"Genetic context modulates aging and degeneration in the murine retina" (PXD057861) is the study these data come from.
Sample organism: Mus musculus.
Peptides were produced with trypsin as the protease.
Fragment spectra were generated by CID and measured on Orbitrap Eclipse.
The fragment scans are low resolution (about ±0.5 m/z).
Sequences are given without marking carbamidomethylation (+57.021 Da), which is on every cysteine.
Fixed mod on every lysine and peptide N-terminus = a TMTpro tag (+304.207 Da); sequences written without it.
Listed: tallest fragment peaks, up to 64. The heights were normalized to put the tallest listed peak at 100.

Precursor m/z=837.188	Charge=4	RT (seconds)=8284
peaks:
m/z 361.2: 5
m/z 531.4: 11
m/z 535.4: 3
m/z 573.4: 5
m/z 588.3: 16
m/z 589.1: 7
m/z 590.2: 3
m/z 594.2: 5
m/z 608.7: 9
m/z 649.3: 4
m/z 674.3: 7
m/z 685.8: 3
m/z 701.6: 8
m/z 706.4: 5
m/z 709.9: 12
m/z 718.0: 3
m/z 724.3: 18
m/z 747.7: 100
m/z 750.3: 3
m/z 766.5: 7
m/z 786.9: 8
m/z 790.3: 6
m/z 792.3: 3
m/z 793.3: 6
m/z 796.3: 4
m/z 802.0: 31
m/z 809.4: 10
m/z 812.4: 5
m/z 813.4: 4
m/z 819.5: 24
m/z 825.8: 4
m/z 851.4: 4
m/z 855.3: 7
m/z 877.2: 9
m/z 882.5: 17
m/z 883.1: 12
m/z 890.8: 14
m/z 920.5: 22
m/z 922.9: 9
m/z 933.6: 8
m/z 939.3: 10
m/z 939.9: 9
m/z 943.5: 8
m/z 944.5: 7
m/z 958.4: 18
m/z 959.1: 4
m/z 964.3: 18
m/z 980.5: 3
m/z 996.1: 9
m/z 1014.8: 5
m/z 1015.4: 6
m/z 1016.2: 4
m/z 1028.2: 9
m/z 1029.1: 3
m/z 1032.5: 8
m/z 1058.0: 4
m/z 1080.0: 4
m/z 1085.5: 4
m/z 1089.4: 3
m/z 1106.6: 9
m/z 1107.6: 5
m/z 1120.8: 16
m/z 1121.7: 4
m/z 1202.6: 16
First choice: QPLDEEMKEAFQNAYLELGGLGER, probability 99%
Formula: C135[13C]14H235N33[15N]4O47S | Calculated monoisotopic mass: 3344.7208 Da | Share of listed intensity explained: 41% | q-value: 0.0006 | Protein: Sodium/potassium-transporting ATPase subunit alpha-3 (Atp1a3, Q6PIC6) | Residues: 518-541 | Species: Mus musculus | Termini: one end was not made by the enzyme
Annotation:
| m/z | ion |
|---|---|
| 361.2 | y3 |
| 531.4 | y5 |
| 588.3 | y6 |
| 589.1 | y6 isotope |
| 701.6 | y7 |
| 747.7 | b14+++ |
| 819.5 | y15++ |
| 890.8 | b10++ |
| 939.9 | y22+++ |
| 943.5 | y9 |
| 964.3 | b11++ |
| 1028.2 | b12++ |
| 1106.6 | y10 |
| 1107.6 | y10 isotope |
| 1120.8 | b14++ |